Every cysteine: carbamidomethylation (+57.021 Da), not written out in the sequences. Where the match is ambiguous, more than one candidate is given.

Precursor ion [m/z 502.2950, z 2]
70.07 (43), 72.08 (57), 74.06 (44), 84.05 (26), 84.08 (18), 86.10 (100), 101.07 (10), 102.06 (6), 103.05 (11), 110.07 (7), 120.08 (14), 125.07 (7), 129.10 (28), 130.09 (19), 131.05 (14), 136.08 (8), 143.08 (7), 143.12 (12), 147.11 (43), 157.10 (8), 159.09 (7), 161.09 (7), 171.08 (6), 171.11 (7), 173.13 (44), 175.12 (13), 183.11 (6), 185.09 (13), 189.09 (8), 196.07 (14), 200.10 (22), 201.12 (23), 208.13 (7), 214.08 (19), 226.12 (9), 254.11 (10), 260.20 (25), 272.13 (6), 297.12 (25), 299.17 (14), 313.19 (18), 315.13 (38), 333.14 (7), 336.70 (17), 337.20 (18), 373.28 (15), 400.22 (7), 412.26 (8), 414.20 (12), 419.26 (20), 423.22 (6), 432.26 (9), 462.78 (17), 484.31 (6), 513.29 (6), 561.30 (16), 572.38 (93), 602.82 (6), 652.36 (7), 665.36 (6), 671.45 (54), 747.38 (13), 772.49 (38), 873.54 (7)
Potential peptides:
- (carb)-STTVAQILK, 90%
Formula: C43H78N12O15 | Monoisotopic mass: 1002.5710 Da | Error: +4.5 ppm | Intensity explained: 70% | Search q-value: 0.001 | Residues the ladder does not order: A5-Q6
Peak annotations: 147.11 is y1, 260.20 is y2, 373.28 is y3, 572.38 is y5, 671.45 is y6, 772.49 is y7, 873.54 is y8, 131.05 is b1, 333.14 is b3, 129.10 is y1-H2O, 130.09 is y1-NH3, 484.31 is y4-NH3, 214.08 is b2-H2O, 315.13 is b3-H2O, 414.20 is b4-H2O, 103.05 is a1, 143.12 is int VA-CO, 171.11 is int VA, 173.13 is int TV-CO, 183.11 is int TV-H2O, 200.10 is int AQ, 201.12 is int TV, 299.17 is int VAQ, 313.19 is int AQI, 400.22 is int TVAQ, 412.26 is int VAQI, 72.08 is immonium V, 74.06 is immonium T, 84.05 is immonium Q-NH3, 84.08 is immonium K-NH3, 86.10 is immonium L/I, 101.07 is immonium Q

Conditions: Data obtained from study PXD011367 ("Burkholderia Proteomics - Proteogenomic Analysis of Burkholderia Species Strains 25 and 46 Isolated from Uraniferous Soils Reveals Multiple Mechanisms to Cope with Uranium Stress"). The sample derives from Burkholderia sp. H5.7(2011). Sample details: strain: SRS-46; genome: SAMN08567954; material: cells; treatment: untreated (no uranium); dose: 0 µM uranium; time: 1 day; medium: 4 M medium with 0.04% yeast extract. Proteolytic enzyme: trypsin. These spectra were measured on Q Exactive.